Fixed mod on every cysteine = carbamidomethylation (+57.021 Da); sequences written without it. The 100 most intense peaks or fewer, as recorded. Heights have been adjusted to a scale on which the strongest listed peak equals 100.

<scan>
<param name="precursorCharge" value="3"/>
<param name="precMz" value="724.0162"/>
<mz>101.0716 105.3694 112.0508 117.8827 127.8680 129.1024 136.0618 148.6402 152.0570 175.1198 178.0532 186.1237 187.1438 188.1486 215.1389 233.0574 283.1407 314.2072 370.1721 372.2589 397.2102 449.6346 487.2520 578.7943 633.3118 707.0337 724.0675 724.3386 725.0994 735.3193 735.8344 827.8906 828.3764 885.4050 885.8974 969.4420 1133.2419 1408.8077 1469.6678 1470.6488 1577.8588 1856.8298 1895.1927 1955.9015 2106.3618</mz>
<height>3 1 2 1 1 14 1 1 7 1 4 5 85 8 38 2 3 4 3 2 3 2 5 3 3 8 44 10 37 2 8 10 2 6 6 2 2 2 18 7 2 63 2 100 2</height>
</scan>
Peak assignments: 397.2102 (y3+ +SYK), 1469.6678 (y13+), 827.8906 (y15++ +GK), 885.4050 (y16++ +D), 1856.8298 (y17+ +S), 1955.9015 (y18+ +V), 215.1389 (b2+ +TI), 314.2072 (b3+ +V), 129.1024 (y1-H2O+), 969.4420 (y18-H2O++), 187.1438 (a2+), 186.1237 (internal GK), 101.0716 (imm. Q), 188.1486 (a2+ iso1)
Top candidate: TIVSDGKPQTDNDTGMISYK
Assignment confidence: 0.90
Formula: C91H148N24O35S; Cleavages seen: 6 of 19; Protein match: Uncharacterized lipoprotein YgdI (ygdI, P65292); Species: Escherichia coli; Measured neutral mass: 2169.027 Da

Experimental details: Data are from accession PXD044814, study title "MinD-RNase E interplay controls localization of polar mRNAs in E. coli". Taxon: Escherichia coli. The study asks which proteins localize E. coli mRNAs to the cell poles. Polar transcripts tagged with MS2 binding sites, or an untagged binding-site control, were expressed in a minicell-producing strain. Proteins bound to MS2-GFP were pulled down from purified minicells with anti-GFP and identified by LC-MS/MS. Sample details: strain: chi1488 (minicell-producing); material: minicells (cell poles); extract: anti-GFP pull-down of MS2-GFP-bound RNA, on-bead tryptic digest. Proteolysis: trypsin. These spectra were measured on Q Exactive Plus. These are deconvoluted peaks, so an ion of higher charge, the precursor included, can appear at its 1+ m/z.